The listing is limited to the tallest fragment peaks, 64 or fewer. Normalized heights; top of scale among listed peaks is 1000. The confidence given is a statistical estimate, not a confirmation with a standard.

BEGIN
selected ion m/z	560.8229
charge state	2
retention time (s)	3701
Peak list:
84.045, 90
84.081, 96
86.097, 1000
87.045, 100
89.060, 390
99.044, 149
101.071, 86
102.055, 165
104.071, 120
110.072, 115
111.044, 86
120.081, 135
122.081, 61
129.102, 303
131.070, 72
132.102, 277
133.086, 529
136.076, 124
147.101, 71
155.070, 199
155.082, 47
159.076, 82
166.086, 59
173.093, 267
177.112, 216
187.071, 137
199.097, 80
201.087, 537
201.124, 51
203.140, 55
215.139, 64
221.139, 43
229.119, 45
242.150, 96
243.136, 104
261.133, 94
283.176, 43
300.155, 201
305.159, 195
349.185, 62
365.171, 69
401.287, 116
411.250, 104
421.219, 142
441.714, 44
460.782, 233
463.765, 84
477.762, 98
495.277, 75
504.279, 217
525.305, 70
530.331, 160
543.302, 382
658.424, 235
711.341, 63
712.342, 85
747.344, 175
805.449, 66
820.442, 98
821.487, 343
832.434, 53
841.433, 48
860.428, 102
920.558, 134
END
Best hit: AEVYKELRL
Confidence: very strong, 99%
Next best: -
Elemental formula: C51H85N13O15; Calculated monoisotopic mass: 1119.6288 Da; Cleavages seen: 7 of 8; Protein's organism: Homo sapiens; Order not fixed by the main ion series: L7-R8
Labelled peaks: immonium E-H2O = 84.05; immonium K-NH3 = 84.08; immonium L/I = 86.10; immonium E = 102.06; y1+ = 132.10; immonium Y = 136.08; a2+ = 173.09; b2+ = 201.09; b3+ = 300.16; y3+ = 401.29; y6++ = 411.25; y7++ = 460.78; b8++ = 495.28; y8++ = 525.31; y4+ = 530.33; y5+ = 658.42; y6+ = 821.49; y7+ = 920.56

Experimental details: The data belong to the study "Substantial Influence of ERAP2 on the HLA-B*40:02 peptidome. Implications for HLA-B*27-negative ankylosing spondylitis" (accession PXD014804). The material is from Homo sapiens. Sample details: strain: HMy2.C1R transfected with HLA-B*40:02; material: B lymphoblastoid cells; extract: HLA class I-bound peptides (W6/32 immunoaffinity, acid elution). Prep note: protease digestion skipped. Note that the data were acquired on Q Exactive with HCD fragmentation.